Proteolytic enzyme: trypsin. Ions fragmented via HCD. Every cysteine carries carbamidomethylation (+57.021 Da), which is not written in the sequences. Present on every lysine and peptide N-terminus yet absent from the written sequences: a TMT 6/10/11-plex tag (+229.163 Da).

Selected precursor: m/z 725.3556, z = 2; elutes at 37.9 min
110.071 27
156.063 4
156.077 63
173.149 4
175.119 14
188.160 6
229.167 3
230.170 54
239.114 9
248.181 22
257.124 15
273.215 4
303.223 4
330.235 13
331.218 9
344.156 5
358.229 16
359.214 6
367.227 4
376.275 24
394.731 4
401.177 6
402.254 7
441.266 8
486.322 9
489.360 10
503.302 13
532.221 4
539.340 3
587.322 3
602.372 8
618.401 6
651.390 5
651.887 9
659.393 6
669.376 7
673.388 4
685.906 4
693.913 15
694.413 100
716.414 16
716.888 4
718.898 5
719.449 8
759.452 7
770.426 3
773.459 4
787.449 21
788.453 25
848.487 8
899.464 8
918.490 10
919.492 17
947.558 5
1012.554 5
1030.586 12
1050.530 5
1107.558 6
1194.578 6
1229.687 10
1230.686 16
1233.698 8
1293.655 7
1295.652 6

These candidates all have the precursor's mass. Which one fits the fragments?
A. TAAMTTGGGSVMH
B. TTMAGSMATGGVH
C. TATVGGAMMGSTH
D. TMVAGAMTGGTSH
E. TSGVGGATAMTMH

C, peptide TATVGGAMMGSTH.

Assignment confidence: confident, 99%
Marked peaks: 110.071 [immonium H]; 156.077 [y1]; 230.170 [cleaved tag]; 239.114 [y2-H2O]; 257.124 [y2]; 303.223 [a1]; 331.218 [b1]; 344.156 [y3]; 401.177 [y4]; 402.254 [b2]; 503.302 [b3]; 532.221 [y5]; 602.372 [b4]; 659.393 [b5]; 716.414 [b6]; 759.452 [a7]; 787.449 [b7]; 918.490 [b8]